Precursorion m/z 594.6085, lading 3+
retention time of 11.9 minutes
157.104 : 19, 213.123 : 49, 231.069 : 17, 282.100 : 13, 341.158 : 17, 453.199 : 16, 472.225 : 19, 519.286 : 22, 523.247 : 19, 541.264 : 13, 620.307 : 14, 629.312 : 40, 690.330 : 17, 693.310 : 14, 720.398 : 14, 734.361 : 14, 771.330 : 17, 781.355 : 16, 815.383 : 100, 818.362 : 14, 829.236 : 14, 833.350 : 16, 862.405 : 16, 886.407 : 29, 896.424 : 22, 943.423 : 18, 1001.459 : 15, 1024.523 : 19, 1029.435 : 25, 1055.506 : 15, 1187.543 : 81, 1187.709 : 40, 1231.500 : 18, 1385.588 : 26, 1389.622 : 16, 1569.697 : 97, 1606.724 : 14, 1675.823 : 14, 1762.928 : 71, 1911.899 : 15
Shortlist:
#1 SPPSTAPGGSGAGEERMPP, probability 0.90
Modified residues: none
Error: -0.8 ppm
Bonds covered: 6 of 18
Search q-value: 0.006
Protein's organism: Homo sapiens
Residues whose order the peaks leave open: S1-A6, P7-S10, G13-E14, E15-M17
Assigned peaks: 213.123 y2, 629.312 y5, 815.383 y7, 886.407 y8, 943.423 y9, 472.225 y9++, 541.264 b6, 896.424 b11, 1569.697 b17, 523.247 b6-H2O, 620.307 b7-H2O, 734.361 b9-H2O

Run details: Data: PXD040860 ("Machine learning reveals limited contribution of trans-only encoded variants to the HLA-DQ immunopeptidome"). The sample was obtained from Homo sapiens. The peptides under study were measured in the absence of a protease digestion step. MS/MS acquired on TripleTOF 5600.